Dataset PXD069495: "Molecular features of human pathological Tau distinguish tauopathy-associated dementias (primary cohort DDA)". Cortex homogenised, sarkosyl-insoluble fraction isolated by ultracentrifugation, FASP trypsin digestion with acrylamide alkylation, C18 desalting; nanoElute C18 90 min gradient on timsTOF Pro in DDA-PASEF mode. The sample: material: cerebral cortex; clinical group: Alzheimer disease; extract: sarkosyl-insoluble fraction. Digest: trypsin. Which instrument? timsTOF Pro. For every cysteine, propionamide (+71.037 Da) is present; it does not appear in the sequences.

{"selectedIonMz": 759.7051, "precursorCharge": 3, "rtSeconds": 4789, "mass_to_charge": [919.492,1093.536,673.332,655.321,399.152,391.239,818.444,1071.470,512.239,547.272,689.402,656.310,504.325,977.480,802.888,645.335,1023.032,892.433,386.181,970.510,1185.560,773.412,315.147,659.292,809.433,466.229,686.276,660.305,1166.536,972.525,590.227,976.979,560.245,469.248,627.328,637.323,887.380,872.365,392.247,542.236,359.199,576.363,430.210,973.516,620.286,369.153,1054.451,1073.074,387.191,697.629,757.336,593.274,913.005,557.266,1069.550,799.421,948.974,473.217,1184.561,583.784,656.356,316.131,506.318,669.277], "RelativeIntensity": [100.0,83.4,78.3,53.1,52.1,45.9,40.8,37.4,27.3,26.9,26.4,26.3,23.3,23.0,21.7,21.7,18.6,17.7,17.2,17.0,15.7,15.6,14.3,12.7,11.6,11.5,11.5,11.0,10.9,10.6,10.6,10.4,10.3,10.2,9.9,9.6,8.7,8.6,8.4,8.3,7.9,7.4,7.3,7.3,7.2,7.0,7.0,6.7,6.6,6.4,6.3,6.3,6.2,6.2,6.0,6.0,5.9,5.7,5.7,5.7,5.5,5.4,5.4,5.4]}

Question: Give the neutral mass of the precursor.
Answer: 2276.093 Da, from (m/z − 1.00728) × 3.

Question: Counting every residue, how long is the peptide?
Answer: 20 residues long.

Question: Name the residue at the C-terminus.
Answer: K (lysine).

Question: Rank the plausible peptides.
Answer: WQASSLPADDLCTENAIMLK [99%]

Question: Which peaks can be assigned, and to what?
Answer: b2 = 315.147 | b3-NH3 = 369.153 | b3 = 386.181 | y3 = 391.239 | PADD internal = 399.152 | NAIM internal = 430.210 | b4 = 473.217 | y4 = 504.325 | PADDL internal = 512.239 | b5-H2O = 542.236 | y9^2 = 547.272 | b5 = 560.245 | a6 = 645.335 | b6-H2O = 655.321 | b6-NH3 = 656.310 | b6 = 673.332 | y6 = 689.402 | y14^2 = 802.888 | y7 = 818.444 | y8 = 919.492 | b10-NH3 = 1054.451 | b10 = 1071.470 | y9 = 1093.536 | b11-H2O = 1166.536 | b11 = 1184.561